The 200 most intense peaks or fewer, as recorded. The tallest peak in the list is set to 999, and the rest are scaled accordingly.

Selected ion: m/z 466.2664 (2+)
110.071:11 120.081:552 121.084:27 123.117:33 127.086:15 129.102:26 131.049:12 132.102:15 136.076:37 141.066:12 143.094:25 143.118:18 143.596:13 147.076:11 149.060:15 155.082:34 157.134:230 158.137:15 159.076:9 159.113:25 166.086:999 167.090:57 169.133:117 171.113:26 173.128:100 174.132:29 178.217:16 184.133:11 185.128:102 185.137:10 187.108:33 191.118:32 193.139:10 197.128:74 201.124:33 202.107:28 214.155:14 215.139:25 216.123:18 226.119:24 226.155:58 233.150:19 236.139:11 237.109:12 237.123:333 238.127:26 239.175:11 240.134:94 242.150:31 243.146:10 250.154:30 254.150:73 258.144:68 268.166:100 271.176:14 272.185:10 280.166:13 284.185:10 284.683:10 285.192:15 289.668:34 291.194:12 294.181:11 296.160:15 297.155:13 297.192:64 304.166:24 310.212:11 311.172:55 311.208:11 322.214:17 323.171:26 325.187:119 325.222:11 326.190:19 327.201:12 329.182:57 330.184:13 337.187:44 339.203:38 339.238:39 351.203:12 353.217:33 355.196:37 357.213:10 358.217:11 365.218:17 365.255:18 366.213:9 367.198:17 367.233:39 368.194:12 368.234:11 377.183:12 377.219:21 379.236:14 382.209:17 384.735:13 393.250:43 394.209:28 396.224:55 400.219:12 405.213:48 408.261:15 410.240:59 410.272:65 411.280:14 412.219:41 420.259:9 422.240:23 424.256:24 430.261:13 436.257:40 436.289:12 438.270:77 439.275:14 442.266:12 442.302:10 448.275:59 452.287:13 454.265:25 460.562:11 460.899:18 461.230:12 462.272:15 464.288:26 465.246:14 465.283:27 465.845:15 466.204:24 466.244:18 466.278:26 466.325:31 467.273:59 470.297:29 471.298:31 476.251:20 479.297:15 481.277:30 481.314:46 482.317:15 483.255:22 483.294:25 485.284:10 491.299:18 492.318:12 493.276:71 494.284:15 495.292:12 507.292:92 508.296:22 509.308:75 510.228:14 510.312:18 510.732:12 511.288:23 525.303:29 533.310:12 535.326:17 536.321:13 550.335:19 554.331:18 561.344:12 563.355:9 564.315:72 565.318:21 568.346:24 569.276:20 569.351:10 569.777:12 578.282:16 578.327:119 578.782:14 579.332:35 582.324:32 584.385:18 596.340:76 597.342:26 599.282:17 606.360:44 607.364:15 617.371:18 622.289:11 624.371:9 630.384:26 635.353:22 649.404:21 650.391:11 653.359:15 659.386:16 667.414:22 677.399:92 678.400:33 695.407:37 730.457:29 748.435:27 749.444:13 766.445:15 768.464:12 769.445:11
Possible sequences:
#1 ALGPVASVAF [confident, 99%]
Precursor mass error: +0.8 ppm; Explained intensity: 58%; Bond coverage: 8 of 9; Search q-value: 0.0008; Source protein: Lysosomal acid lipase/cholesteryl ester hydrolase (LIPA, P38571); Species: Homo sapiens; Neutral mass: 930.518 Da; Order not shown by the fragments: A1-L2
Assigned peaks: 166.09: y1 | 120.08: Imm-F | 237.12: y2 | 157.13: a2 | 578.33: b7-H2O | 325.19: int(GPVA) | 169.13: int(PV-CO) | 185.13: b2 | 268.17: int(LGP) | 240.13: int(VAS-H2O) | 677.40: b8-H2O | 438.27: b5 | 596.34: b7 | 509.31: b6 | 197.13: int(PV) | 254.15: int(GPV) | 258.14: int(VAS) | 167.09: y1 13C | 329.18: int(ASVA) | 405.21: y4-H2O | 481.31: a6 | 367.23: int(LGPV) | 339.20: b4 | 695.41: b8 | 355.20: int(PVAS) | 579.33: b7-H2O 13C | 155.08: int(GP) | 187.11: int(SV) | 678.40: b8-H2O 13C | 242.15: b3 | 525.30: int(PVASVA) | 748.44: b9-H2O | 121.08: Imm-F 13C | 597.34: b7 13C | 238.13: y2 13C | 171.11: int(LG) | 454.27: int(PVASV) | 159.11: int(SV-CO) | 568.35: a7 | 667.41: a8 | 476.25: y5-H2O | 326.19: int(GPVA) 13C | 143.12: int(LG-CO) | 510.31: b6 13C | 491.30: b6-H2O | 158.14: a2 13C | 127.09: int(GP-CO) | 766.45: b9 | 482.32: a6 13C | 439.28: b5 13C | 214.16: a3 | 330.18: int(ASVA) 13C | 749.44: b9-H2O 13C | 141.07: int(AS-H2O) | 311.21: a4 | 368.23: int(LGPV) 13C | 357.21: int(VASV) | 569.35: a7 13C | 159.08: int(AS) | 420.26: b5-H2O

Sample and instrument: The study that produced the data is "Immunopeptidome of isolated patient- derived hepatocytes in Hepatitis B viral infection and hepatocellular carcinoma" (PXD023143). Biological source: Homo sapiens. Experimental condition: extract: HLA-I bound peptides (immunoprecipitation). Protease: none. The measurements used Orbitrap Fusion Lumos as the mass spectrometer and HCD for fragmentation.